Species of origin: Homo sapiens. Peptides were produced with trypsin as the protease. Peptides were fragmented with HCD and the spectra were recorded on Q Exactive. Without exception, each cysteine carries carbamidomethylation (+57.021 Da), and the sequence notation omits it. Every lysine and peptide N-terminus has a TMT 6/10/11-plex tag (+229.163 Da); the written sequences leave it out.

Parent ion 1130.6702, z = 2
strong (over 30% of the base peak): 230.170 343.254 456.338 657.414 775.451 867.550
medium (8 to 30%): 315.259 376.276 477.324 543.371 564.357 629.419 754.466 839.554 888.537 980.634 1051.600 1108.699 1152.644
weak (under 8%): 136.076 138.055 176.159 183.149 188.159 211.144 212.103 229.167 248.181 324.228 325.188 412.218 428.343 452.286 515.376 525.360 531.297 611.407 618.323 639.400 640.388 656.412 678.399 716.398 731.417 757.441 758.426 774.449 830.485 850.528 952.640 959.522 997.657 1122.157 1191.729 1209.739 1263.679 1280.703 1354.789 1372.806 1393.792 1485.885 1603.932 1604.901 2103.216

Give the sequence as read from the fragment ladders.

Precursor m/z 1130.6702, charge 2+, neutral mass 2259.326 Da.

Beginning at water plus a proton (19.018), read the y ions from the C-terminus:
y1 376.276: +357.258 = K(+229.16)
y2 477.324: +101.048 = T
y3 564.357: +87.033 = S
y4 678.399: +114.042 = N
y5 775.451: +97.052 = P
y6 888.537: +113.086 = L/I
y7 1051.600: +163.063 = Y
y8 1152.644: +101.044 = T
y9 1280.703: +128.059 = Q
y10 1393.792: +113.089 = L/I
y12 1603.932: +210.140 = maybe L/I + P; order not shown
Gap between the last y ion and the whole peptide (MH+): 656.40 = a stretch that the mass alone does not identify

From the N-terminus, the b series, with one proton (1.007) as its origin:
b1 343.254: +342.247 = L/I with the terminal +229.16
b2 456.338: +113.084 = L/I
b3 543.371: +87.033 = S
b4 657.414: +114.043 = N
b5 754.466: +97.052 = P
b6 867.550: +113.084 = L/I
b7 980.634: +113.084 = L/I
b8 1108.699: +128.065 = Q
b9 1209.739: +101.040 = T
b10 1372.806: +163.067 = Y
b11 1485.885: +113.079 = L/I

This spectrum was matched to LLSNPLLQTYLPNSTK, which has a computed mass of 2259.324 Da. The mass differences alone cannot distinguish L from I.

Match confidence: almost certain, 99%
Peak labels: 136.076: imm Y, 183.149: int PL-CO, 211.144: int PL, 212.103: int NP, 230.170: cleaved tag, 315.259: a1, 324.228: int PLL, 325.188: int NPL, 343.254: b1, 376.276: y1, 412.218: int LSNP, 428.343: a2, 452.286: int PLLQ, 456.338: b2, 477.324: y2, 515.376: a3, 525.360: b3-H2O, 543.371: b3, 564.357: y3, 629.419: a4, 639.400: b4-H2O, 640.388: b4-NH3, 657.414: b4, 678.399: y4, 716.398: int PLLQTY, 754.466: b5, 757.441: y5-H2O, 758.426: y5-NH3, 775.451: y5, 839.554: a6, 850.528: b6-NH3, 867.550: b6, 888.537: y6, 952.640: a7, 980.634: b7, 1051.600: y7, 1108.699: b8, 1122.157: p-NH3 2+, 1152.644: y8, 1191.729: b9-H2O, 1209.739: b9, 1263.679: y9-NH3, 1280.703: y9, 1354.789: b10-H2O, 1372.806: b10, 1393.792: y10, 1485.885: b11, 1603.932: y12